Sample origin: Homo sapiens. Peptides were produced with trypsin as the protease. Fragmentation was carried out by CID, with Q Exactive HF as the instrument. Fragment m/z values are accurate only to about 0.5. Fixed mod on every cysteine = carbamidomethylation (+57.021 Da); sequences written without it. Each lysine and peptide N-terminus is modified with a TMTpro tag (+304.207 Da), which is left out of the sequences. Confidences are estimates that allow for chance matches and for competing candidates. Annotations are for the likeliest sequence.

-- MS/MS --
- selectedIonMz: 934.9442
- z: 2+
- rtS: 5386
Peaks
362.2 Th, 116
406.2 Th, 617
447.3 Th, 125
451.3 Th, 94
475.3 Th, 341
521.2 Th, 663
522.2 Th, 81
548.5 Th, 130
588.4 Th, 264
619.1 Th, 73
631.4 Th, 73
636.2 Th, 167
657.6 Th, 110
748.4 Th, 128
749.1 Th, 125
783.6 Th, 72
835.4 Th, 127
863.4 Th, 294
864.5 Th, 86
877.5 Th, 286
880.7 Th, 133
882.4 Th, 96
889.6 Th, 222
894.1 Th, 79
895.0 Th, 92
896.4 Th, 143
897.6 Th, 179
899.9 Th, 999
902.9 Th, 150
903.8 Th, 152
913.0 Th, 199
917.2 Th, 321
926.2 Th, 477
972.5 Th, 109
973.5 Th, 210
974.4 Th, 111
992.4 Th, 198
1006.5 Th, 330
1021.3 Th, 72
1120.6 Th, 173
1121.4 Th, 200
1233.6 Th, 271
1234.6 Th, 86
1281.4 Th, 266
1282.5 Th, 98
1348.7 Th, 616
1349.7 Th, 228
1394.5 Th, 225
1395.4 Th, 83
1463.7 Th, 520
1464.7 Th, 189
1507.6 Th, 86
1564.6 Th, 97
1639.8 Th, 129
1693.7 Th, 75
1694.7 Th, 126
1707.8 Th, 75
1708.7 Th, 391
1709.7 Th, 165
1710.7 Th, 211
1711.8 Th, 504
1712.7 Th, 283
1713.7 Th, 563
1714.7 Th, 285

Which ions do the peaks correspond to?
[(406.2, "y3+"), (521.2, "y4+"), (636.2, "y5+"), (863.4, "y7+"), (992.4, "y8+"), (1121.4, "y9+"), (1281.4, "y10+"), (1394.5, "y11+"), (1507.6, "y12+"), (362.2, "b1+"), (475.3, "b2+"), (588.4, "b3+"), (748.4, "b4+"), (877.5, "b5+"), (1006.5, "b6+"), (1120.6, "b7+"), (1233.6, "b8+"), (1348.7, "b9+"), (1463.7, "b10+"), (1694.7, "b12+"), (619.1, "y5-NH3+"), (447.3, "a2+"), (926.2, "parent-H2O++"), (522.2, "y4+ isotope"), (864.5, "y7+ isotope"), (1234.6, "b8+ isotope"), (1282.5, "y10+ isotope"), (1349.7, "b9+ isotope"), (1395.4, "y11+ isotope"), (1464.7, "b10+ isotope")]

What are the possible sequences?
{"GLLCEENIDDCAR": "99%"}

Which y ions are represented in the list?
y3, y4, y5, y7, y8, y9, y10, y11 and y12.

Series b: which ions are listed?
b1, b2, b3, b4, b5, b6, b7, b8, b9, b10 and b12.

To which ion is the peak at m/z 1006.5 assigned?
m/z 1006.5 is due to b6+, that is, the first 6 residues (GLLCEE), charge 1+.